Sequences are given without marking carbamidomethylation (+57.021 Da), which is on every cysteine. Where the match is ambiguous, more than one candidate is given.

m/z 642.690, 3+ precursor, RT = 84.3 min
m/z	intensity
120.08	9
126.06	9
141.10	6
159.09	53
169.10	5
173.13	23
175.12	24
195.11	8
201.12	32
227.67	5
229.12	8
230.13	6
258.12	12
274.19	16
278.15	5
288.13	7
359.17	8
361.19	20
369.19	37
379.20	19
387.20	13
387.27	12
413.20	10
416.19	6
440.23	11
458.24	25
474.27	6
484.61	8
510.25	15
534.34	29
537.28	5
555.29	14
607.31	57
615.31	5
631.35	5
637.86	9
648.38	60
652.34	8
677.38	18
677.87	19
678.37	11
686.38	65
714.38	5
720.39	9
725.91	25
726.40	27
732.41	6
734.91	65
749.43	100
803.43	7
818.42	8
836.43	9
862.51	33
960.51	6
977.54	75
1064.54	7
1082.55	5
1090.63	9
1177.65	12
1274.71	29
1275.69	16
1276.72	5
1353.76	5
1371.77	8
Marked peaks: 175.12 y1; 274.19 y2; 387.27 y3; 534.34 y4; 648.38 y5; 749.43 y6; 862.51 y7; 977.54 y8; 1090.63 y9; 1177.65 y10; 1274.71 y11; 637.86 y11²⁺; 1371.77 y12; 686.38 y12²⁺; 734.91 y13²⁺; 201.12 b2; 387.20 b3; 458.24 b4; 555.29 b5; 652.34 b6; 836.43 b8; 1064.54 b10; 631.35 y5-NH3; 732.41 y6-NH3; 960.51 y8-NH3; 1353.76 y12-H2O; 677.38 y12-H2O²⁺; 677.87 y12-NH3²⁺; 725.91 y13-H2O²⁺; 726.40 y13-NH3²⁺; 369.19 b3-H2O; 440.23 b4-H2O; 537.28 b5-H2O; 818.42 b8-H2O; 173.13 a2; 141.10 int AP-CO; 169.10 int AP; 195.11 int PP; 229.12 int ID; 230.13 int WA-CO; 258.12 int WA; 288.13 int TW; 359.17 int TWA; 379.20 int PPPS; 413.20 int PSID; 474.27 int NFLV; 510.25 int PPSID; 607.31 int PPPSID; 120.08 imm(F); 159.09 imm(W)
Shortlist:
1) VTWAPPPSIDLTNFLVR (confidence 0.99)
Chemical formula: C91H140N22O24
Matched intensity: 90%
Bond coverage: 15 of 16
Source protein: Fibronectin (FN1, P02751)

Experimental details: The sample was obtained from Homo sapiens. The sample: material: colon biopsy tissue; clinical group: severe ulcerative colitis; treatment: none (no infliximab history). Protease: trypsin. Instrument: Orbitrap Exploris 480 (fragmentation by HCD).